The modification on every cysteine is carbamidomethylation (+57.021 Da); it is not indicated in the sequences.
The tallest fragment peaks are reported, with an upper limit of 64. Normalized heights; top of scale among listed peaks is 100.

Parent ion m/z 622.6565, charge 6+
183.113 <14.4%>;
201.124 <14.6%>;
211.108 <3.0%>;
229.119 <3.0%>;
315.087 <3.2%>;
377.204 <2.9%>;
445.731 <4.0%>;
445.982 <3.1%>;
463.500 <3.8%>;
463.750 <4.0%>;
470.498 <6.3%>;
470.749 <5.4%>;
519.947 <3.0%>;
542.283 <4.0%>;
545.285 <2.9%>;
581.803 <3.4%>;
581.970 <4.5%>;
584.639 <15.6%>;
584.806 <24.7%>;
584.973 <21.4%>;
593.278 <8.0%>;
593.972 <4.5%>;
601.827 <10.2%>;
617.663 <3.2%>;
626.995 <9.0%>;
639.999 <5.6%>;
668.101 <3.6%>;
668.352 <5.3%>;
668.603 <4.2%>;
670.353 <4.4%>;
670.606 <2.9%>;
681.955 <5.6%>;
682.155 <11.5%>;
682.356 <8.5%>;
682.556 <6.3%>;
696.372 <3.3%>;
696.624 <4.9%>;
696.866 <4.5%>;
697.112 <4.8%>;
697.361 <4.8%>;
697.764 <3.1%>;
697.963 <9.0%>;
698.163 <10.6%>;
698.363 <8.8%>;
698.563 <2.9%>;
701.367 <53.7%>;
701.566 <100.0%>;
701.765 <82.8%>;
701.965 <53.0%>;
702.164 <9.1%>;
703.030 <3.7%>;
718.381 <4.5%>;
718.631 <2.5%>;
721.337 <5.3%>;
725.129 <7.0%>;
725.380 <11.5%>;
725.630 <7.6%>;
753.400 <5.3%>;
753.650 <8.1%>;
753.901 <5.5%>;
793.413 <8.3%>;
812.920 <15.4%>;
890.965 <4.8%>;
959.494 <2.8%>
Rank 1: EVPSLERNEGRIAQPHHGVPYFRNILQSETEK (confidence 0.60)
Fragment assignments: 584.81 (y30^6+ isotope); 584.97 (y30^6+ 2nd isotope); 584.64 (y30^6+); 812.92 (y13^2+); 201.12 (a2); 682.36 (b12-17^2+); 793.41 (b7-18); 593.28 (y5); 640.00 (y16^3+); 721.34 (y6); 890.97 (y15^2+); 542.28 (y13^3+); 703.03 (b19^3+); 211.11 (b2-18); 229.12 (b2); 377.20 (y3); 959.49 (y16^2+)

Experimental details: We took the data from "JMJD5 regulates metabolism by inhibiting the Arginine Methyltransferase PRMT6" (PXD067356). Species in the dataset: Homo sapiens and Mus musculus. Conditions of this sample: genotype: JMJD5 catalytically dead mutant. Protease: trypsin. How were the spectra acquired? On Orbitrap Fusion Lumos, using HCD.